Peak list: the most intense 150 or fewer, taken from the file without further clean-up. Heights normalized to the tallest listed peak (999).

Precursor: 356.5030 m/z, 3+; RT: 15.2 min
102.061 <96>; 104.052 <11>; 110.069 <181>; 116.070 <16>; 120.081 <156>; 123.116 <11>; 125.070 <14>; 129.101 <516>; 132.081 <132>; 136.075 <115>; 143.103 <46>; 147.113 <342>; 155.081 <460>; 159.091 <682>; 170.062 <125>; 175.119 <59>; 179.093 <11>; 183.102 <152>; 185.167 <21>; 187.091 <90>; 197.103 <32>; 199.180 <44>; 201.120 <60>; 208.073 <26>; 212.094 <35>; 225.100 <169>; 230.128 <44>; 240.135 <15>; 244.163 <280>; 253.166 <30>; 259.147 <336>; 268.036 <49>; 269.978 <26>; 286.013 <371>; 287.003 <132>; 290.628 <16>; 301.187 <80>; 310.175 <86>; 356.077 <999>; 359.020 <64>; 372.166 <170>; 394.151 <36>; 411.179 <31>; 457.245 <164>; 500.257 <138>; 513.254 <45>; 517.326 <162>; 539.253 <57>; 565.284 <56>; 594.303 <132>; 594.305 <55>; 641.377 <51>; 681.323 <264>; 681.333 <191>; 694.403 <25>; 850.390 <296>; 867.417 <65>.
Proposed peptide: EAWSHFYK - 99%
Calculated monoisotopic mass: 1066.4872 Da | Precursor error: -0.1 ppm | Bonds covered: 6 of 7 | Cleavage: one end was not made by the enzyme
Assignments: 147.11: y1+ | 310.18: y2+ | 457.25: y3+ | 594.30: y4+ | 681.33: y5+ | 867.42: y6+ | 129.10: y1-H2O+ | 850.39: y6-NH3+ | 372.17: internal SHF | 411.18: internal WSH | 110.07: imm. H | 120.08: imm. F | 136.08: imm. Y | 159.09: imm. W

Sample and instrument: Digestion protease: trypsin.